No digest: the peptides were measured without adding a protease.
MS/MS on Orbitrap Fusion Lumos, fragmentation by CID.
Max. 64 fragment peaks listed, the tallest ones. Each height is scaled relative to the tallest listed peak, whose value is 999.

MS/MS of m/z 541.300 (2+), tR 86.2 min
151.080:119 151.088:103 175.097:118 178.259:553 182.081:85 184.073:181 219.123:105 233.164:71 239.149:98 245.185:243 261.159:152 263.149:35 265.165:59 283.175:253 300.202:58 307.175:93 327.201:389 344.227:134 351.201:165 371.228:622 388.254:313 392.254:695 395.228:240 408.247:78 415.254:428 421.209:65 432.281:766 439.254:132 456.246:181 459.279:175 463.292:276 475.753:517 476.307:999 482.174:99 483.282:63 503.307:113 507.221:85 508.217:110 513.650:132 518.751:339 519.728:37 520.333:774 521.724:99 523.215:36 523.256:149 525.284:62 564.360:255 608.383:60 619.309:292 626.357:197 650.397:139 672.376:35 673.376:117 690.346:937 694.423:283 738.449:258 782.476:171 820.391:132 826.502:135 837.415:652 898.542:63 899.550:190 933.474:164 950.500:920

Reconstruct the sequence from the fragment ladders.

The precursor, m/z 541.300 with charge state 2+, has neutral mass 1080.585 Da.

The y ladder begins at 19.018 (water plus a proton) and is read from the C-terminus:
y2 245.185: +226.167 = tentatively L/I + L/I
y3 392.254: +147.069 = F
y4 463.292: +71.038 = A
y5 626.357: +163.065 = Y
Mass difference, last y ion to MH+: 455.24 = an open gap

b ions: N-terminus first, starting mass one proton (1.007):
b 327.201: +326.194 = an open gap
b 456.246: +129.045 = E
b 619.309: +163.063 = Y
b 690.346: +71.037 = A
b 837.415: +147.069 = F
b 950.500: +113.085 = L/I
From the last b ion to the whole peptide (MH+ - H2O): 113.08 = L/I

That gives <gap 326.194>EYAFLL; these steps do not settle the rest. Each L may be isoleucine.

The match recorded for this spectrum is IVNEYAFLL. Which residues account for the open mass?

IVN accounts for the 326.194 gap (calc. 326.195).
Its calculated mass is 1080.586 Da, and the precursor gives 1080.585.

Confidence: 99%
Interpreted peaks:
b_6	690.346
b_8	950.500
y_3	392.254
b_7	837.415
b_3	327.201
b_5	619.309
y_4	463.292
y_2	245.185
y_5	626.357
b_4	456.246
b_8-NH3	933.474
b_7-NH3	820.391